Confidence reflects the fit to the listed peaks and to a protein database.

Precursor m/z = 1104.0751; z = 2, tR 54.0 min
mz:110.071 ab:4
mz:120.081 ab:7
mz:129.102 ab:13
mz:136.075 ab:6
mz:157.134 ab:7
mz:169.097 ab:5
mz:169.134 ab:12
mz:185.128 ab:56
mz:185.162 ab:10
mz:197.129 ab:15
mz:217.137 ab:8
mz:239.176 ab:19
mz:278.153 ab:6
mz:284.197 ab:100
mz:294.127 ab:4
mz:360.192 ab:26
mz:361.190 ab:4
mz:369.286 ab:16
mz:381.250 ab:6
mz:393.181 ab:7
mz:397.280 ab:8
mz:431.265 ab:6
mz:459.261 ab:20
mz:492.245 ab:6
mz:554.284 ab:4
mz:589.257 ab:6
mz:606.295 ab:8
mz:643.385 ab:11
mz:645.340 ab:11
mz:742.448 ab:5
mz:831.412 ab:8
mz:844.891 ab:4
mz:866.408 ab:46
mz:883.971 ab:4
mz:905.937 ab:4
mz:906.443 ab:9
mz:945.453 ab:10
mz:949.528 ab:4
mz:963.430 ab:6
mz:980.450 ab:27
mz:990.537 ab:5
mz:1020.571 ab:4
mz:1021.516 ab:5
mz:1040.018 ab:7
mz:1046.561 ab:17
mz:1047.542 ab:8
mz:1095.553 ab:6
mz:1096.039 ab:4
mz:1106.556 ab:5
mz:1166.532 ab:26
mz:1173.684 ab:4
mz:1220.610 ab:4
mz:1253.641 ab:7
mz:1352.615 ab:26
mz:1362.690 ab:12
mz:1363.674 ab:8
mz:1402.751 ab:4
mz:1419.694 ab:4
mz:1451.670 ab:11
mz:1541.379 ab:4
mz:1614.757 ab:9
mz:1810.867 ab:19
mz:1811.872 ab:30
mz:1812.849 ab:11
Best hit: IAVIPVYVWWNPYNVDMK
Probability correct: 99%
Calculated monoisotopic mass: 2206.1285 Da
Mass error: +3.2 ppm
Matched intensity: 72%
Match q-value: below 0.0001
From protein: Verru_Chthon cassette protein A (Amuc_0172, B2ULX2)
Residues: 457-474
Species: Akkermansia muciniphila
Observed mass: 2206.136 Da
Stretches of unproven order: P5-V6, P12-Y13, M17-K18
Interpreted peaks:
m/z 129.10: y1-18
m/z 136.08: immonium Y
m/z 157.13: a2
m/z 169.13: internal PV-28
m/z 185.13: b2
m/z 197.13: internal PV
m/z 278.15: y2
m/z 284.20: b3
m/z 360.19: internal PVY
m/z 369.29: a4
m/z 381.25: internal AVIP
m/z 393.18: y3
m/z 397.28: b4
m/z 459.26: internal PVYV
m/z 492.25: y4
m/z 589.26: y5-17
m/z 606.30: y5
m/z 645.34: internal PVYVW
m/z 866.41: y7
m/z 905.94: y14(2+)
m/z 906.44: y14(2+) 13C
m/z 963.43: y8-17
m/z 980.45: y8
m/z 1047.54: y17(2+)
m/z 1095.55: parent-17(2+)
m/z 1166.53: y9
m/z 1352.62: y10
m/z 1451.67: y11
m/z 1614.76: y12
m/z 1810.87: y14
m/z 1811.87: y14 13C

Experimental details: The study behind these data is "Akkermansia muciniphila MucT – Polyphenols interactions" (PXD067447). This sample is of Akkermansia muciniphila ATCC BAA-835 origin. The sample: strain: MucT (ATCC BAA-835); material: cells; medium: basal medium; treatment: vehicle control; time: 21 h. Enzymatic digestion was performed using trypsin. For these measurements the instrument was Orbitrap Exploris 480 and fragmentation was done by HCD.